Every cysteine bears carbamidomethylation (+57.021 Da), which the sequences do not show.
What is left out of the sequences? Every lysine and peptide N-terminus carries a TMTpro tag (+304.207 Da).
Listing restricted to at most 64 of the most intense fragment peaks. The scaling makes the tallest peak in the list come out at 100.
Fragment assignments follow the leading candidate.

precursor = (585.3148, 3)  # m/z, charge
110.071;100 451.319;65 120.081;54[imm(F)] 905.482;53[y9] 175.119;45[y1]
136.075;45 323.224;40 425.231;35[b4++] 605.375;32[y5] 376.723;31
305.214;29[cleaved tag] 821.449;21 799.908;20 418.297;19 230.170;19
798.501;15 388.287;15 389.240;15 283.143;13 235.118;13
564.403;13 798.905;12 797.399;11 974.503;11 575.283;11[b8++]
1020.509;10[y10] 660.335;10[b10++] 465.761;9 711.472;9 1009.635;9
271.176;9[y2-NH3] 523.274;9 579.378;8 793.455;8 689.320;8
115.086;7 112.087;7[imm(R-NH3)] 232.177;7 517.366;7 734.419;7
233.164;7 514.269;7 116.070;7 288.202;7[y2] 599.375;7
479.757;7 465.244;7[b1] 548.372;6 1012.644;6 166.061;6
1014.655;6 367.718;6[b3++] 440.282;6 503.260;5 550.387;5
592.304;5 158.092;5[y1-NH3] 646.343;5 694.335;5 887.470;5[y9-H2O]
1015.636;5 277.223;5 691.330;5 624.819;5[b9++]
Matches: {"CLRDGAGDVAFIR": "very high, 99%"}
Mass error: -2.3 ppm; Bond coverage: 8 of 12; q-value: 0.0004

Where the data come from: Species of origin: Homo sapiens. Digestion was done with trypsin. Instrument used: Orbitrap Exploris 480. Fragmentation used: HCD.